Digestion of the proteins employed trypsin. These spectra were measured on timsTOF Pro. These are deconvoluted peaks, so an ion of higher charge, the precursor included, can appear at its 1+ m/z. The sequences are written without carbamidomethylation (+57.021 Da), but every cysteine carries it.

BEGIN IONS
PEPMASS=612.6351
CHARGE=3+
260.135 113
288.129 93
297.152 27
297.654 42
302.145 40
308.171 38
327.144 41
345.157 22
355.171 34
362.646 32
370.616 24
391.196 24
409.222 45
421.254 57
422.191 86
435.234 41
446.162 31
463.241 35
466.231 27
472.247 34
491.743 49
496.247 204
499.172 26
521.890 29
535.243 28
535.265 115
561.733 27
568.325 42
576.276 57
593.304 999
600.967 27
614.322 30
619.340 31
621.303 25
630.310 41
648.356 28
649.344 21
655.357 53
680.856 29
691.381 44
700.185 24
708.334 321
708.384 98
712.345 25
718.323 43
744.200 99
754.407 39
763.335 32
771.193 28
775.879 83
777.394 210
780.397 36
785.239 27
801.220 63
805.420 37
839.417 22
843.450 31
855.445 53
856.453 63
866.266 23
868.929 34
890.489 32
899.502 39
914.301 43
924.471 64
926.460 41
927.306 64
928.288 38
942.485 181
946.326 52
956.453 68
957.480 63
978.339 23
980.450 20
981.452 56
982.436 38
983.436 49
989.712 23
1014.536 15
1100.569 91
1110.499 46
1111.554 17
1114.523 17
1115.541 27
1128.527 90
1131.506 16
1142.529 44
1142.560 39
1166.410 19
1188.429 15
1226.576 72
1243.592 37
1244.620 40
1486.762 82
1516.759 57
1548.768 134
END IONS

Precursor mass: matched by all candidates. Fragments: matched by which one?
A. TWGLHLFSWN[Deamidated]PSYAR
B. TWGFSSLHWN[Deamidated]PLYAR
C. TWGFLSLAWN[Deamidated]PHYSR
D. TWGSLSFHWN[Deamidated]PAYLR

Choose A, TWGLHLFSWN[Deamidated]PSYAR. Matched b and y ions stand at 15 for A, 4 for B, 4 for C and 3 for D.

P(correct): 0.99
What each peak is: 260.14 is a2 | 288.13 is b2 | 297.15 is y5(2+) | 308.17 is internal GLH | 327.14 is b3-H2O | 345.16 is b3 | 409.22 is y3 | 421.25 is internal GLHL | 496.25 is y4 | 576.28 is y5-NH3 | 593.30 is y5 | 621.30 is y10(2+) | 708.33 is y6 | 708.38 is b6 | 855.45 is b7 | 924.47 is b8-H2O | 942.49 is b8 | 981.45 is y8 | 1110.50 is y9-H2O | 1128.53 is y9 | 1226.58 is b10-NH3 | 1243.59 is b10 | 1548.77 is y13